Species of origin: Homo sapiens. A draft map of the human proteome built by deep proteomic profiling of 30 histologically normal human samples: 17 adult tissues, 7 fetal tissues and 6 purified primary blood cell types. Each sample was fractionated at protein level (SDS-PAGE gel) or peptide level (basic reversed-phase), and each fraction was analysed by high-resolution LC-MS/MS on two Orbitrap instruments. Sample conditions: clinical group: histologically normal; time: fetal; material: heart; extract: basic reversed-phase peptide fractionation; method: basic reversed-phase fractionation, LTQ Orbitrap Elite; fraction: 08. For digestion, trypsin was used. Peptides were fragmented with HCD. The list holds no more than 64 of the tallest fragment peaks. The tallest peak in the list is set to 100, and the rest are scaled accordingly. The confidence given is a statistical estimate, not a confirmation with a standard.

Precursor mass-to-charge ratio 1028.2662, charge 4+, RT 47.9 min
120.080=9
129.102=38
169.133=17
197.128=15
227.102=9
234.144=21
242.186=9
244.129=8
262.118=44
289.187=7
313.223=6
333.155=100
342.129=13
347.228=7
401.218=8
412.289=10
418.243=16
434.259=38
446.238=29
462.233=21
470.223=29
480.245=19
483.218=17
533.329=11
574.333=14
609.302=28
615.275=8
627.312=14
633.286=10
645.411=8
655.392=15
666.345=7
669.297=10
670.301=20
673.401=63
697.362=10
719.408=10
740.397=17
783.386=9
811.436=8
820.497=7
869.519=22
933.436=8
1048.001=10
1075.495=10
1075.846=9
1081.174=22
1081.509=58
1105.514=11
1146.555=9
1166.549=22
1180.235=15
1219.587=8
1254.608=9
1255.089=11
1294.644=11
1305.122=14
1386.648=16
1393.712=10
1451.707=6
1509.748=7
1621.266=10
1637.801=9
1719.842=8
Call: FNALKVPVPEDKYTAQVDAEEKEDVKSC(cam)AEWVSLSK (0.99)
Modifications: carbamidomethylation on C28; Chemical formula: C182H285N45O61S; Calculated monoisotopic mass: 4109.0303 Da; Matched intensity: 74%; Cleavages seen: 19 of 35; Protein: ATP synthase peripheral stalk subunit d, mitochondrial (ATP5PD, O75947); Protein positions: 74-109; Precursor neutral mass: 4109.036 Da; Stretches of unproven order: F1-N2, P7-V8, P9-K12, A15-V17, A19-D24, S27-E30, S35-K36
Assignments: 234.144 (y2); 347.228 (y3); 434.259 (y4); 533.329 (y5); 719.408 (y6); 1166.549 (y10); 1294.644 (y11); 1393.712 (y12); 697.362 (y12 2+); 1048.001 (y18 2+); 1105.514 (y19 2+); 1254.608 (y22 2+); 1305.122 (y23 2+); 1386.648 (y24 2+); 1621.266 (y28 2+); 1081.174 (y28 3+); 1146.555 (y30 3+); 262.118 (b2); 333.155 (b3); 446.238 (b4); 574.333 (b5); 673.401 (b6); 869.519 (b8); 129.102 (y1-H2O); 655.392 (b6-H2O); 418.243 (a4); 645.411 (a6); 169.133 (int(VP-CO)); 197.128 (int(VP)); 227.102 (int(PE)); 242.186 (int(LK)); 244.129 (int(DK)); 313.223 (int(ALK)); 342.129 (int(PED)); 412.289 (int(ALKV)); 470.223 (int(PEDK)); 633.286 (int(PEDKY)); 666.345 (int(PVPEDK)); 120.080 (F immonium); 1081.509 (y28 3+ isotope)